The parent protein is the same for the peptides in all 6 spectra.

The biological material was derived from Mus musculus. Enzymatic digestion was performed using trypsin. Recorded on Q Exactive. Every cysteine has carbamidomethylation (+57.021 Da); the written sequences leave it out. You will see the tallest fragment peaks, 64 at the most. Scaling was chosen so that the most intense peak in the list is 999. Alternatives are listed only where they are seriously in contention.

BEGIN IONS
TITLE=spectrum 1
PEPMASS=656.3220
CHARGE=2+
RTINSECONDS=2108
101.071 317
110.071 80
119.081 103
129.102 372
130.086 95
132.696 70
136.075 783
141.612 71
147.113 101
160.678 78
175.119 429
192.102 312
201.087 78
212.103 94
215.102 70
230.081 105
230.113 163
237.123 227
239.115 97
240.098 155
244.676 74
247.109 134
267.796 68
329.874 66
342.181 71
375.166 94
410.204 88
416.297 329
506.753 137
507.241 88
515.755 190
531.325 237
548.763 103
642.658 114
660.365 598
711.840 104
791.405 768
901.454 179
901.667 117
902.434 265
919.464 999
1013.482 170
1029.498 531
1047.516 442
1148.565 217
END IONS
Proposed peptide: YTQQMEDLKR, firm, 99%
Interpreted peaks: imm(Q) 101.071; imm(Y) 136.075; y1 175.119; int. TQ-H2O 212.103; int. TQ 230.113; a2 237.123; b2-H2O 247.109; b3-H2O 375.166; y3 416.297; y8-NH3++ 515.755; y4 531.325; y5 660.365; y6 791.405; y7-H2O 901.454; y7-NH3 902.434; y7 919.464; y8 1047.516; y9 1148.565

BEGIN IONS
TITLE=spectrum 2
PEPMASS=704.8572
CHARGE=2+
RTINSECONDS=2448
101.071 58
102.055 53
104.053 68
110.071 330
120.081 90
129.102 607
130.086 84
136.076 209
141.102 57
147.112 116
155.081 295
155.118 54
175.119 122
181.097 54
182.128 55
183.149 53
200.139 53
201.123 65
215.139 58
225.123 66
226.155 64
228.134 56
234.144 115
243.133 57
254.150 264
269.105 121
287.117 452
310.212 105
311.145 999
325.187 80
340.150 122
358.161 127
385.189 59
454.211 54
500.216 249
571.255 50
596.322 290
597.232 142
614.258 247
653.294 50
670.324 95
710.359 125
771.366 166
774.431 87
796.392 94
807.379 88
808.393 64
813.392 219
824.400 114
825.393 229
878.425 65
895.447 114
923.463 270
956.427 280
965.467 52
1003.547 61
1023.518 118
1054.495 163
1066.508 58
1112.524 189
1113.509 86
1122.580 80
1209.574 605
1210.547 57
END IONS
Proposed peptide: KAPGVMDNPLVMH, firm, 99%
Interpreted peaks: imm(M) 104.053; imm(H) 110.071; b2-H2O 182.128; b2 200.139; int. PGV 254.150; y2-H2O 269.105; y2 287.117; int. PLV 310.212; int. NPL 325.187; int. PGVM 385.189; int. PGVMD 500.216; y5 596.322; int. PGVMDN 614.258; y6 710.359; y7-H2O 807.379; b8 813.392; y7 825.393; y8 956.427; b10 1023.518; y10 1112.524; b11 1122.580; y11 1209.574

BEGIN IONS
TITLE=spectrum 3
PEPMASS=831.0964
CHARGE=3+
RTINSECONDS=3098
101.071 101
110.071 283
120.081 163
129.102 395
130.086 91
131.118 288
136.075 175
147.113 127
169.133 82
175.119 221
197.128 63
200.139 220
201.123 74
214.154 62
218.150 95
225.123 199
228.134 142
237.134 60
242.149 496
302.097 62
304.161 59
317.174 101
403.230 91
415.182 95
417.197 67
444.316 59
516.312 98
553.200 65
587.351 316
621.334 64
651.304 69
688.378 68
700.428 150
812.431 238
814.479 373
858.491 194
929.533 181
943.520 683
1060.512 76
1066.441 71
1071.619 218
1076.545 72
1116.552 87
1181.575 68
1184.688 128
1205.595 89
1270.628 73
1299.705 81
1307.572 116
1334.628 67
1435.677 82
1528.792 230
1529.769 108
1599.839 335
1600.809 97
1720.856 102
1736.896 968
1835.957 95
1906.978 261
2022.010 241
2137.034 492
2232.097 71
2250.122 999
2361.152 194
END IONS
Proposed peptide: LQLDDAVHANDDLKENIAIVER, firm, 99%
Interpreted peaks: imm(Q) 101.071; imm(H) 110.071; y1 175.119; int. NI-CO 200.139; a2 214.154; b2-NH3 225.123; int. NI 228.134; int. VH 237.134; b2 242.149; int. DDA 302.097; y2 304.161; y3 403.230; int. LDDA 415.182; y4 516.312; y5 587.351; y6 700.428; y7 814.479; y8 943.520; b10-NH3 1060.512; y9 1071.619; y20-H2O++ 1116.552; y10 1184.688; y11 1299.705; b12 1307.572; y13 1528.792; y14 1599.839; y15 1736.896; y16 1835.957; y17 1906.978; y18 2022.010; y19 2137.034; y20-H2O 2232.097; y20 2250.122; y21-NH3 2361.152

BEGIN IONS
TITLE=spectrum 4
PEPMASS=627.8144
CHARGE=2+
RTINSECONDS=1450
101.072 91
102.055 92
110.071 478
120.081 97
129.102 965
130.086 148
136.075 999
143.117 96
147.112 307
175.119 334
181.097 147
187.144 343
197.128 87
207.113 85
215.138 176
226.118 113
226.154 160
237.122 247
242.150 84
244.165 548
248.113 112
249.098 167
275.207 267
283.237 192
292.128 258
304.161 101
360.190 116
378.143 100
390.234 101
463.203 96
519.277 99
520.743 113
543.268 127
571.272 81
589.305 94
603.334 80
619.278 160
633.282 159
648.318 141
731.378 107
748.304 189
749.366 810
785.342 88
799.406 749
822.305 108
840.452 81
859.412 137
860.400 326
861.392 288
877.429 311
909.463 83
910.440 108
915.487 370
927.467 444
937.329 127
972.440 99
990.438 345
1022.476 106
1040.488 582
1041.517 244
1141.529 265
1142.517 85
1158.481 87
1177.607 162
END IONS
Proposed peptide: LTYQTEEDKK, firm, 99%
Interpreted peaks: imm(Q) 101.072; imm(E) 102.055; y1-H2O 129.102; y1-NH3 130.086; imm(Y) 136.075; y1 147.112; a2 187.144; b2-H2O 197.128; b2 215.138; y2 275.207; b3-H2O 360.190; y3 390.234; y4 519.277; y8++ 520.743; y9++ 571.272; y5 648.318; y6 749.366; y7-H2O 859.412; y7-NH3 860.400; y7 877.429; y8-H2O 1022.476; y8 1040.488; y9 1141.529

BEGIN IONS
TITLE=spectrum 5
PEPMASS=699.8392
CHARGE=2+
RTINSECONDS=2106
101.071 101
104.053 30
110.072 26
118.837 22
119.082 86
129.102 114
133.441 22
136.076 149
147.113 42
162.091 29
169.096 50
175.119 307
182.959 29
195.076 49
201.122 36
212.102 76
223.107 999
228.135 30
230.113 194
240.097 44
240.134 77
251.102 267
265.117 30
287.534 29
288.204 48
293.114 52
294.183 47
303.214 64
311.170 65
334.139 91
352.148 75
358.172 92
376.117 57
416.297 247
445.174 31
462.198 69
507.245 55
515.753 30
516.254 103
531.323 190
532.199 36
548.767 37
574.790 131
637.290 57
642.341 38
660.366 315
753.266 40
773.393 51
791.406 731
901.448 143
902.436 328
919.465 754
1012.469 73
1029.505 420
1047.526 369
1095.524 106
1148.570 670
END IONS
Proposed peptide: SYTQQMEDLKR, firm, 99%
Interpreted peaks: imm(Q) 101.071; imm(M) 104.053; imm(Y) 136.076; y1 175.119; int. TQ-H2O 212.102; a2 223.107; int. TQ 230.113; b2 251.102; int. YT 265.117; y2 303.214; b3-H2O 334.139; b3 352.148; int. TQQ 358.172; int. MED 376.117; y3 416.297; b4-H2O 462.198; y8-NH3++ 515.753; y4 531.323; y9++ 574.790; y5 660.366; y6-H2O 773.393; y6 791.406; y7-H2O 901.448; y7-NH3 902.436; y7 919.465; y8-H2O 1029.505; y8 1047.526; y9 1148.570

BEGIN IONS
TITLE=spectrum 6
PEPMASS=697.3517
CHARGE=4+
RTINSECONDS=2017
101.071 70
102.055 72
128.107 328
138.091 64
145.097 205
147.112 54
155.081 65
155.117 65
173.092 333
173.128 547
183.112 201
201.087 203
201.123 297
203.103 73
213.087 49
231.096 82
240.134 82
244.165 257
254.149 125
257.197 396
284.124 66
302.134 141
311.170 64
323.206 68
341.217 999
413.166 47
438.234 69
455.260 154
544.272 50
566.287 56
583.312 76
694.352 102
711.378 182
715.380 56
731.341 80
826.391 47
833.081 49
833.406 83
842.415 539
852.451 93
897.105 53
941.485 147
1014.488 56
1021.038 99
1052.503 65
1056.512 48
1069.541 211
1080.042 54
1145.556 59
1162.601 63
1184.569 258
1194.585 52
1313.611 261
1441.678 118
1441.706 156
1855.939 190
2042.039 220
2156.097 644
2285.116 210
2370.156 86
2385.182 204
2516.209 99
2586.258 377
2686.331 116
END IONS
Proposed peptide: VTAETEN[+0.9840]GKTVTIKEDQVMQQNPPK, good, 90%
Interpreted peaks: imm(Q) 101.071; imm(E) 102.055; int. TA-CO 145.097; y1 147.112; int. TA-H2O 155.081; int. TA 173.092; a2 173.128; b2-H2O 183.112; int. AE 201.087; b2 201.123; int. ET-CO 203.103; int. ET-H2O 213.087; int. ET 231.096; y2 244.165; b3-H2O 254.149; int. TAE-H2O 284.124; int. TAE 302.134; y3-H2O 323.206; y3 341.217; y4-NH3 438.234; y4 455.260; y5 583.312; y6-NH3 694.352; y6 711.378; y7 842.415; y8 941.485; y18++ 1021.038; y9 1069.541; y10 1184.569; y11 1313.611; y12 1441.706; y16 1855.939; y19 2156.097; y23 2586.258

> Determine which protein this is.
Myosin-6 (Myh6, Q02566).